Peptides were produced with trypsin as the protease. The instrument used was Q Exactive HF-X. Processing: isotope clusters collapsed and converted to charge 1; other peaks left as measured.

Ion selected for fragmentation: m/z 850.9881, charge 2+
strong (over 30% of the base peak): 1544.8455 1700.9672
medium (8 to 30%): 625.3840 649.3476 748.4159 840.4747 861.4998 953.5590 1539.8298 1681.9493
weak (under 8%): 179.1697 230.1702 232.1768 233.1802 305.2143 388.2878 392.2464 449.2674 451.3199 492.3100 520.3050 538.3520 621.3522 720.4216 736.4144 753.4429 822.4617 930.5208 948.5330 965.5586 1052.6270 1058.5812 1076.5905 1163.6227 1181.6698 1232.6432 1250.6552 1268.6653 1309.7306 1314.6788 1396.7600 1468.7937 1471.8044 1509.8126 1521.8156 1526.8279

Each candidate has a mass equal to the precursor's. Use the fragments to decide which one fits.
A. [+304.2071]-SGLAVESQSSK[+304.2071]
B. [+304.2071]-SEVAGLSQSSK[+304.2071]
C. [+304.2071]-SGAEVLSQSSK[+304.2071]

Pick C, [+304.2071]-SGAEVLSQSSK[+304.2071].

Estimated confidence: secure
Assigned peaks: 305.2143 is cleaved tag, 392.2464 is b1, 449.2674 is b2, 451.3199 is y1, 492.3100 is a3, 520.3050 is b3, 538.3520 is y2, 621.3522 is a4, 625.3840 is y3, 649.3476 is b4, 720.4216 is a5, 736.4144 is y4-NH3, 748.4159 is b5, 753.4429 is y4, 822.4617 is y5-H2O, 840.4747 is y5, 861.4998 is b6, 930.5208 is b7-H2O, 948.5330 is b7, 953.5590 is y6, 1052.6270 is y7, 1058.5812 is b8-H2O, 1076.5905 is b8, 1163.6227 is b9, 1181.6698 is y8, 1232.6432 is b10-H2O, 1250.6552 is b10, 1309.7306 is y10, 1700.9672 is precursor